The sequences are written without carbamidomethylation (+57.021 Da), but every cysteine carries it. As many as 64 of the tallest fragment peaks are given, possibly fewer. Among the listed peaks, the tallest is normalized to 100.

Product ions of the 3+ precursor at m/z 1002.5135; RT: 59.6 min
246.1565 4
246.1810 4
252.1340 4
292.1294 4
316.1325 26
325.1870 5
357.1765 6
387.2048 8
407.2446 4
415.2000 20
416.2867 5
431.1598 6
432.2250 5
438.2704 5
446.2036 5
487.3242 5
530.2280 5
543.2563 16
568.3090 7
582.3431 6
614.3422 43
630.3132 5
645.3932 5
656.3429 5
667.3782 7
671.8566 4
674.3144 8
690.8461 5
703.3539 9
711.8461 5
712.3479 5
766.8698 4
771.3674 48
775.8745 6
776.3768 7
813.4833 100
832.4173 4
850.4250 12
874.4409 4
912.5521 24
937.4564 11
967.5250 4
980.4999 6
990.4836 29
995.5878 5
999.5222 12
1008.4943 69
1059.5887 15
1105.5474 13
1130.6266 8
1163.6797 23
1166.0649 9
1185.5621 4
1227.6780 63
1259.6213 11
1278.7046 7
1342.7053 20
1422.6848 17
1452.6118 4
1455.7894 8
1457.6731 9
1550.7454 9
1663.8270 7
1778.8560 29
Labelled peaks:
mz,ion
246.1810,y2
252.1340,internal PPG
292.1294,internal YQ
316.1325,internal PAM(+15.99)
357.1765,internal QLD
407.2446,y9²⁺
415.2000,internal PPGY
416.2867,y4
431.1598,internal DPAM(+15.99)
446.2036,internal PGYQ
487.3242,y5
543.2563,internal PPGYQ
582.3431,y13-CH4SO²⁺
614.3422,y13²⁺
630.3132,b12²⁺
645.3932,y7
656.3429,internal PPGYQL
671.8566,y14²⁺
674.3144,internal PGYQLD
703.3539,b6
711.8461,b13²⁺
712.3479,b13²⁺ isotope
766.8698,b14-H2O²⁺
775.8745,b14²⁺
776.3768,b14²⁺ isotope
813.4833,y9
832.4173,b15²⁺
850.4250,b7
912.5521,y10
937.4564,b8
967.5250,y20-CH4SO²⁺
980.4999,a9
990.4836,b9-H2O
995.5878,y11-CH4SO
999.5222,y20²⁺
1008.4943,b9
1059.5887,y11
1105.5474,b10
1130.6266,y12
1163.6797,y13-CH4SO
1227.6780,y13
1259.6213,b12
1278.7046,y14-CH4SO
1342.7053,y14
1422.6848,b13
1455.7894,y15
1550.7454,b14
1663.8270,b15
1778.8560,b16
First choice: LGFTFHFSAPPGYQLDPAM(+15.99)VPASAAGLVK (confidence 0.99)
PTMs: oxidation on M19
Elemental formula: C141H209N33O38S
Share of listed intensity explained: 85%
Protein match: Ornithine carbamoyltransferase (argF, Q0K783)
Location: 177-205
Protein's organism: Cupriavidus necator
Precursor neutral mass: 3004.519 Da
Residues whose order the peaks leave open: L1-H6, P11-G12, P21-A22, S23-A24, G26-L27, V28-K29

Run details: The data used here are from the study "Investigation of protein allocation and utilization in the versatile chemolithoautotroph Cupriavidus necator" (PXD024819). Material from Cupriavidus necator H16 was analysed. Sample conditions: strain: H16 (DSM 428); genome: GCA_000009285.2; material: whole cells; setting: chemostat steady state; medium: minimal medium, ammonium limitation (fructose carbon source); dilution rate: 0.25 per hour. Digestion enzyme: trypsin. Fragment spectra were generated by HCD and measured on Q Exactive HF.